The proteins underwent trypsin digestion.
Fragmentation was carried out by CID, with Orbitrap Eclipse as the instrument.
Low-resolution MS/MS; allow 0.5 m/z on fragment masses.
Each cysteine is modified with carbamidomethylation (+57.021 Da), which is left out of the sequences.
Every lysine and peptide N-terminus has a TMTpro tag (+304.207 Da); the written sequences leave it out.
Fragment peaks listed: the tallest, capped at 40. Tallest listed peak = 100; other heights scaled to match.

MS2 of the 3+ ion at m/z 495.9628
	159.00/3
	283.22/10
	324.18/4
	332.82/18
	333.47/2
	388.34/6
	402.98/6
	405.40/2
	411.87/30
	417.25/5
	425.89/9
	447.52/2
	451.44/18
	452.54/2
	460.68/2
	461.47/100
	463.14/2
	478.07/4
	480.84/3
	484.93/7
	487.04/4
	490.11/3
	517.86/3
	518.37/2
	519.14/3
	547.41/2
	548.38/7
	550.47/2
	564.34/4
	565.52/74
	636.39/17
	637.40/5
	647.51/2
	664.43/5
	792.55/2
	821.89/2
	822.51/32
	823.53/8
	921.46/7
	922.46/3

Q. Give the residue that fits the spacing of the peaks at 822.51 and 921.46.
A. The step is 98.95; valine (V) has residue mass 99.07 and matches it.

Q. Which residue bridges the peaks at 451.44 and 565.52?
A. The residue matching the gap of 114.08 is asparagine (N), residue mass 114.04.

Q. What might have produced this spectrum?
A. SLMWVNK (prob. 0.99)

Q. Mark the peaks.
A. [(461.47, "b5^2+"), (565.52, "y2"), (822.51, "b4"), (411.87, "b4^2+"), (332.82, "y3^2+"), (451.44, "y1"), (636.39, "b3"), (283.22, "y2^2+"), (425.89, "y4^2+"), (823.53, "b4 iso1"), (921.46, "b5"), (664.43, "y3"), (637.40, "b3 iso1"), (159.00, "immonium W"), (490.11, "precursor-H2O^3+"), (922.46, "b5 iso1"), (452.54, "y1 iso1"), (547.41, "y2-H2O")]